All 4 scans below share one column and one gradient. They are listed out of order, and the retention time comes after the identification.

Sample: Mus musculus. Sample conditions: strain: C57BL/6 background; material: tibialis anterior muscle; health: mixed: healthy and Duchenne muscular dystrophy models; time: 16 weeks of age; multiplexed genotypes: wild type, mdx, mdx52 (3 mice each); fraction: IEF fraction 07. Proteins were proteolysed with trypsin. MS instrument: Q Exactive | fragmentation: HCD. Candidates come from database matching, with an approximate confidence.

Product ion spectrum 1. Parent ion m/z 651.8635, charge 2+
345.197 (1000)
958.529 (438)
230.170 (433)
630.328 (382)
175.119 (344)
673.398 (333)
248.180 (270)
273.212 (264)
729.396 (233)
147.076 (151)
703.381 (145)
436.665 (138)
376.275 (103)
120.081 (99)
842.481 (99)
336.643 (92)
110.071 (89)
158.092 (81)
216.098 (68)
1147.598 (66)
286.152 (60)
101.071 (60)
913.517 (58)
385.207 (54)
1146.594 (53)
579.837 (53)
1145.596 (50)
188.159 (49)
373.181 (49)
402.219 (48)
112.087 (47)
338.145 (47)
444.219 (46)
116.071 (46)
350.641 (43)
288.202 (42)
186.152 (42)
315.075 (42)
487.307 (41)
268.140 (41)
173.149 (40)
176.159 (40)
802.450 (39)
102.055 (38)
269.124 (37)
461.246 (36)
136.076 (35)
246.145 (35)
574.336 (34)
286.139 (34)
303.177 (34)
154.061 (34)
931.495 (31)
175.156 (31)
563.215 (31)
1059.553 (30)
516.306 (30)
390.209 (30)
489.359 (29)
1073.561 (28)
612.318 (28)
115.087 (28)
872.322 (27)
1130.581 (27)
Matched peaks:
- 175.119: y1 +R
- 303.177: y2 +Q
- 390.209: y3 +S
- 461.246: y4 +A
- 673.398: y6 +VI
- 958.529: y9 +GIN[Deamidated]
- 345.197: b1 +[TMT6plex]-N[Deamidated]
- 402.219: b2 +G
- 630.328: b4 +IN[Deamidated]
- 729.396: b5 +V
- 842.481: b6 +I
- 913.517: b7 +A
- 158.092: y1-NH3
- 286.152: y2-NH3
- 373.181: y3-NH3
- 444.219: y4-NH3
- 612.318: b4-H2O
- 487.307: a3
- 216.098: int(SQ)
- 286.139: int(GIN[Deamidated])
- 385.207: int(GIN[Deamidated]V)
- 101.071: immonium Q
- 112.087: immonium R-NH3
- 230.170: whole tag
Candidate sequences:
* [TMT6plex]-N[Deamidated]GIN[Deamidated]VIASQR (prob. 99%)
tR = 40.6 min

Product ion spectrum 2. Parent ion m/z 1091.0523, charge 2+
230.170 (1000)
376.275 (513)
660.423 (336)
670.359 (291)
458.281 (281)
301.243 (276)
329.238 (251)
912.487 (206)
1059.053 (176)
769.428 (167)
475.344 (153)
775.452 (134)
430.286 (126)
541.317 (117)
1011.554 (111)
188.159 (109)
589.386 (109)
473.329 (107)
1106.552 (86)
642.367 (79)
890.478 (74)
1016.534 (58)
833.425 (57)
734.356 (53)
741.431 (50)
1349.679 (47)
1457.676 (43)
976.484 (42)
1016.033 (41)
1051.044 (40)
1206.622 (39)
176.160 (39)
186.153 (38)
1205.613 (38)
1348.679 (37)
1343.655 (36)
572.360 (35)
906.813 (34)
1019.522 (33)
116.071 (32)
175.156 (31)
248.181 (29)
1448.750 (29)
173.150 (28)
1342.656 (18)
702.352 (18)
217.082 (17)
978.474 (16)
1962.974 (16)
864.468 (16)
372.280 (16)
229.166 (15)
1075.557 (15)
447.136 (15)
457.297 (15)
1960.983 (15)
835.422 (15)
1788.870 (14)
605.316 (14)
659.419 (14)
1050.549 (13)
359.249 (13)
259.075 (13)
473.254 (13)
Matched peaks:
- 376.275: y1 +K[TMT6plex]
- 475.344: y2 +V
- 589.386: y3 +N
- 660.423: y4 +A
- 775.452: y5 +D
- 890.478: y6 +D
- 1019.522: y7 +E
- 1106.552: y8 +S
- 1205.613: y9 +V
- 1348.679: y10 +E[Methyl]
- 329.238: b1 +[TMT6plex]-V
- 458.281: b2 +E
- 605.316: b3 +M[Oxidation]
- 734.356: b4 +E
- 833.425: b5 +V
- 976.484: b6 +E[Methyl]
- 1075.557: b7 +V
- 359.249: y1-NH3
- 572.360: y3-NH3
- 1788.870: y14-CH4SO
- 541.317: b3-CH4SO
- 670.359: b4-CH4SO
- 769.428: b5-CH4SO
- 912.487: b6-CH4SO
- 1011.554: b7-CH4SO
- 1342.656: b10-CH4SO
- 1457.676: b11-CH4SO
- 301.243: a1
- 430.286: a2
- 1059.053: precursor-CH4SO++
- 217.082: int(SE)
- 447.136: int(SEDD)
- 230.170: whole tag
- 1206.622: y9 isotope
- 1349.679: y10 isotope
Candidate sequences:
* [TMT6plex]-VEM[Oxidation]EVE[Methyl]VSEDDANVK[TMT6plex] (prob. 90%)
tR = 42.5 min

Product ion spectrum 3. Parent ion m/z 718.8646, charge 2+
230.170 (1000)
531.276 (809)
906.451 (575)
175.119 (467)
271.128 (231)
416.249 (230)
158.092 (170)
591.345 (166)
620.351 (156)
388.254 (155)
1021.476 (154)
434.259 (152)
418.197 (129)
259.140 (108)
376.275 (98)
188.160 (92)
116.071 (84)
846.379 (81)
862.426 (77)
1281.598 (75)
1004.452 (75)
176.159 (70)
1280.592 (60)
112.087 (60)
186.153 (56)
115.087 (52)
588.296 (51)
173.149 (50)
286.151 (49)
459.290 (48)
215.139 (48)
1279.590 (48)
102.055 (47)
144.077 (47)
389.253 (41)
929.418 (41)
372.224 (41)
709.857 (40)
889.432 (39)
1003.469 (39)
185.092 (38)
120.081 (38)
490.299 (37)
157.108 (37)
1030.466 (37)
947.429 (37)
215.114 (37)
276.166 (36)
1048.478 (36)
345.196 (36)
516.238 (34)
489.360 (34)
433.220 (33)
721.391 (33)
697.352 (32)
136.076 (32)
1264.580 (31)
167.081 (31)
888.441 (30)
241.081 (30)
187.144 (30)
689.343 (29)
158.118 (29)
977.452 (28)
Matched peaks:
- 175.119: y1 +R
- 276.166: y2 +T
- 389.253: y3 +L
- 490.299: y4 +T
- 591.345: y5 +T
- 906.451: y8 +GQ[Deamidated]E
- 1021.476: y9 +N[Deamidated]
- 416.249: b1 +[TMT6plex]-W
- 531.276: b2 +N[Deamidated]
- 588.296: b3 +G
- 846.379: b5 +Q[Deamidated]E
- 947.429: b6 +T
- 1048.478: b7 +T
- 157.108: y1-H2O
- 158.092: y1-NH3
- 259.140: y2-NH3
- 372.224: y3-NH3
- 888.441: y8-H2O
- 889.432: y8-NH3
- 1003.469: y9-H2O
- 1004.452: y9-NH3
- 929.418: b6-H2O
- 1030.466: b7-H2O
- 388.254: a1
- 709.857: precursor-H2O++
- 187.144: int(TL-CO)
- 215.139: int(TL)
- 102.055: immonium E
- 112.087: immonium R-NH3
- 230.170: whole tag
Candidate sequences:
* [TMT6plex]-WN[Deamidated]GQ[Deamidated]ETTLTR (prob. 99%)
tR = 40.4 min

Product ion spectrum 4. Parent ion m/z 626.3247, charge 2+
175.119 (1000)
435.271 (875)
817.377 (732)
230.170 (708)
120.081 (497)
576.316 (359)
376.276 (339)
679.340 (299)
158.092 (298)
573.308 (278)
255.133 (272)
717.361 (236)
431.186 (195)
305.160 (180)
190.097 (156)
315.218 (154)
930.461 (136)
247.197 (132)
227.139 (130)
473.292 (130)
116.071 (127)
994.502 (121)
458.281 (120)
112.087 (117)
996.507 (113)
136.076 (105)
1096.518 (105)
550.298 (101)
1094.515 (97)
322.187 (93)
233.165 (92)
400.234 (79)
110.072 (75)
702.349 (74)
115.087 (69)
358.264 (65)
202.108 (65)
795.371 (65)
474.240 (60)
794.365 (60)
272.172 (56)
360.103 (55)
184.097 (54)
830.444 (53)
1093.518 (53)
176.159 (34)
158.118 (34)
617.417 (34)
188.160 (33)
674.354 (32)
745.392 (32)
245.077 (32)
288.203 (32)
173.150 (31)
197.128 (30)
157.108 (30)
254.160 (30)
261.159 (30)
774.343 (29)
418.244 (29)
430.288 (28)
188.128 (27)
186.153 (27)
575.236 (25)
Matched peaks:
- 175.119: y1 +R
- 322.187: y2 +F
- 435.271: y3 +L
- 550.298: y4 +D
- 679.340: y5 +E
- 794.365: y6 +D
- 458.281: b1 +[TMT6plex]-K[Succinyl]
- 573.308: b2 +D
- 702.349: b3 +E
- 817.377: b4 +D
- 930.461: b5 +L
- 157.108: y1-H2O
- 158.092: y1-NH3
- 305.160: y2-NH3
- 418.244: y3-NH3
- 430.288: a1
- 674.354: a3
- 233.165: int(LF-CO)
- 245.077: int(DE)
- 261.159: int(LF)
- 360.103: int(DED)
- 112.087: immonium R-NH3
- 120.081: immonium F
- 230.170: whole tag
Candidate sequences:
* [TMT6plex]-K[Succinyl]DEDLFR (prob. 90%)
tR = 41.1 min